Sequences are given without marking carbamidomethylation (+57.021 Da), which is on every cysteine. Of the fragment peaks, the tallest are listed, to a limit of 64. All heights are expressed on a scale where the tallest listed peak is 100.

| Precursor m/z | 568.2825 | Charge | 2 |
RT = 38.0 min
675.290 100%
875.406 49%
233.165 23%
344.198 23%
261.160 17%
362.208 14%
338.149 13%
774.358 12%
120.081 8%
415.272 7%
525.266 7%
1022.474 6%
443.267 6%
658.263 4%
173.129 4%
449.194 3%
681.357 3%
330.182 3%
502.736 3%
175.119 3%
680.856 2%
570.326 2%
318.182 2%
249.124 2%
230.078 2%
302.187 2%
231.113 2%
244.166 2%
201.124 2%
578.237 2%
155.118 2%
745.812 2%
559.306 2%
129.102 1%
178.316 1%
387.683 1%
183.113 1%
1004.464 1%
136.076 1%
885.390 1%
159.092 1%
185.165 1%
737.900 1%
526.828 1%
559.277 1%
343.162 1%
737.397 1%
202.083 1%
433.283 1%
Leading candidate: IFTVPENCR, probability 0.99
Precursor mass error: +1.1 ppm
Intensity explained: 85%
Cleavages seen: 7 of 8
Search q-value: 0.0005
Protein: Desmocollin-1 (DSC1, Q08554)
Protein positions: 248-256
Organism: Homo sapiens
Neutral mass: 1134.550 Da
Cleavage: one end was not made by the enzyme
Order not shown by the fragments: N7-C8
Labelled peaks: 675.29 = y5, 875.41 = y7, 233.17 = a2, 344.20 = b3-H2O, 261.16 = b2, 362.21 = b3, 338.15 = y5^2, 774.36 = y6, 120.08 = imm. F, 1022.47 = y8, 443.27 = b4-H2O, 658.26 = y5-NH3, 173.13 = internal-TV-CO, 449.19 = y3, 502.74 = y8-H2O^2, 175.12 = y1, 249.12 = internal-FT, 231.11 = internal-FT-H2O, 201.12 = internal-TV, 578.24 = y4, 387.68 = y6^2, 183.11 = internal-TV-H2O, 1004.46 = y8-H2O, 559.28 = precursor-H2O^2

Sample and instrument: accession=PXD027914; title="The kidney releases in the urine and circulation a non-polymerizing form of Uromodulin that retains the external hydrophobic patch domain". Biological source: Homo sapiens. Experimental condition: method: Orbitrap Fusion Lumos, trypsin digest, EThcD. The peptides result from digestion with trypsin. The data were collected using HCD fragmentation.